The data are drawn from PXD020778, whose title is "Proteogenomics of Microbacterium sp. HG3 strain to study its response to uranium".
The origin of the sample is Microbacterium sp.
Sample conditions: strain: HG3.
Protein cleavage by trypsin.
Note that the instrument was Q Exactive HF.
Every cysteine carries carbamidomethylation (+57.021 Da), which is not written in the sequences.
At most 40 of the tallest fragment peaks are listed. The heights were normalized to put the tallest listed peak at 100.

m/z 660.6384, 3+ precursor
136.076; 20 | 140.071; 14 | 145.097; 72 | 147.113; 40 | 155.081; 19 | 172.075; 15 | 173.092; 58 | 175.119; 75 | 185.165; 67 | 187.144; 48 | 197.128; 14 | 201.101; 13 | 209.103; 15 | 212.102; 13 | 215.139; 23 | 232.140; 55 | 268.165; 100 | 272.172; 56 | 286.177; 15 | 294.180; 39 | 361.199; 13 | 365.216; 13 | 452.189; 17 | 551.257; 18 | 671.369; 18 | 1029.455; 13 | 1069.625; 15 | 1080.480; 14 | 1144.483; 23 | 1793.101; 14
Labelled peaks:
y_1 +K 147.113
y_2 +F 294.180
y_3 +A 365.216
y_9 1029.455
y_10 +D 1144.483
b_2 +AT 173.092
b_3 +I 286.177
y_10-CH4SO 1080.480
b_2-H2O 155.081
b_3-H2O 268.165
a_2 145.097
internal TI-CO 187.144
internal TI-H2O 197.128
internal AH 209.103
internal TI 215.139
Match: ATIVDGAAHDVDSSEM[Oxidation]AFK
Match probability: 90%
Modifications: oxidation on M16
Elemental formula: C83H130N22O32S
Monoisotopic mass: 1978.8942 Da
Error: -0.4 ppm
Explained intensity: 54%
Backbone bonds with an ion: 7 of 18